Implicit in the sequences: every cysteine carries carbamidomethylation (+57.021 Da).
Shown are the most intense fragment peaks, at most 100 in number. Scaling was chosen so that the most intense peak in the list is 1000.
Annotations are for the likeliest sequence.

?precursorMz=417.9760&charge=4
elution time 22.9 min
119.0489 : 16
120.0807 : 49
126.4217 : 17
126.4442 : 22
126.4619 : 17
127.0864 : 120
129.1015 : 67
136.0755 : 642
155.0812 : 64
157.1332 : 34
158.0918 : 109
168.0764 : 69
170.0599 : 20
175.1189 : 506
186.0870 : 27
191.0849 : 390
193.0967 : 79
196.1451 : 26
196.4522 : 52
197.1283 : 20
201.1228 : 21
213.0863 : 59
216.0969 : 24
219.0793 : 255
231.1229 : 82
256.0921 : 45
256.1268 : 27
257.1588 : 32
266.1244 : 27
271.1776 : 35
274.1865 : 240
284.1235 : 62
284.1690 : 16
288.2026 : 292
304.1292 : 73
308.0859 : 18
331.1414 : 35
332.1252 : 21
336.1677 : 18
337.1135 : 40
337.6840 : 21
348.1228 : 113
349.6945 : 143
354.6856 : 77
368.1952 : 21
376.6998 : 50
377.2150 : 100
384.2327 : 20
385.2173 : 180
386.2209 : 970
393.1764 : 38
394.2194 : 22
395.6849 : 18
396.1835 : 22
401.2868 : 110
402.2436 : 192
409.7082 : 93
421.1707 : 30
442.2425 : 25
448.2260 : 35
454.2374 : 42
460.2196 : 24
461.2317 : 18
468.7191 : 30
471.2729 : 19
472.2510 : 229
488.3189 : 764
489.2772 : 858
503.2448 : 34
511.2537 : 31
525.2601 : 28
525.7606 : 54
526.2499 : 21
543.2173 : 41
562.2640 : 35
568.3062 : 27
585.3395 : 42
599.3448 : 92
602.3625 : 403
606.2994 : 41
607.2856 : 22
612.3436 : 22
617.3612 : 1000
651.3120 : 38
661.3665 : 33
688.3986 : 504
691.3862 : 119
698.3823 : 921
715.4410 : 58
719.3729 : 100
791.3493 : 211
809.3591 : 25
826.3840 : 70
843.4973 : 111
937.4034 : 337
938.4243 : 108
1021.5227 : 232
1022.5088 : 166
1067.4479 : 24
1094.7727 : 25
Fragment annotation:
- 175.1189: y1 +R
- 274.1865: y2 +V
- 402.2436: y3 +Q
- 489.2772: y4 +S
- 602.3625: y5 +L
- 715.4410: y6 +I
- 843.4973: y7 +Q
- 612.3436: y10(2+) +DKH
- 186.0870: b2 +QG
- 826.3840: b7
- 257.1588: y2-NH3
- 384.2327: y3-H2O
- 385.2173: y3-NH3
- 471.2729: y4-H2O
- 472.2510: y4-NH3
- 585.3395: y5-NH3
- 168.0764: b2-H2O
- 331.1414: b3-H2O
- 332.1252: b3-NH3
- 543.2173: b5-H2O
- 809.3591: b7-NH3
- 937.4034: b8-NH3
- 468.7191: b8-H2O(2+)
- 525.2601: b9-H2O(2+)
- 525.7606: b9-NH3(2+)
- 158.0918: a2
- 394.2194: KHQ internal
- 606.2994: PDKHQ internal
- 136.0755: imm Y
Proposed sequence: QGYPDKHQILSQVR (prob. 0.99)
Modified residues: none; Elemental formula: C73H117N23O22; Calculated monoisotopic mass: 1667.8744 Da; Bond coverage: 9 of 13; Order taken from the database: Q1-G2, Y3-P4, D5-H7
Another precursor seems to contribute: M[Oxidation]AESLLR (2+, m/z 418.22): b2 219.0793, y2 288.2026, b3 348.1228, y3 401.2868, y4 488.3189, y5 617.3612, y6 688.3986

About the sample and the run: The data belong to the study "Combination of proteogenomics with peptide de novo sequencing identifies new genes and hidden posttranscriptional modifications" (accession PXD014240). The sample was prepared from Sordaria macrospora. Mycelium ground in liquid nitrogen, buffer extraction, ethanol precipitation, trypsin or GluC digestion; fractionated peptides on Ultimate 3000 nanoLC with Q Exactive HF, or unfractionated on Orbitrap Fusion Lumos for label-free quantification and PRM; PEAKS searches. The protein sample was treated with trypsin for digestion.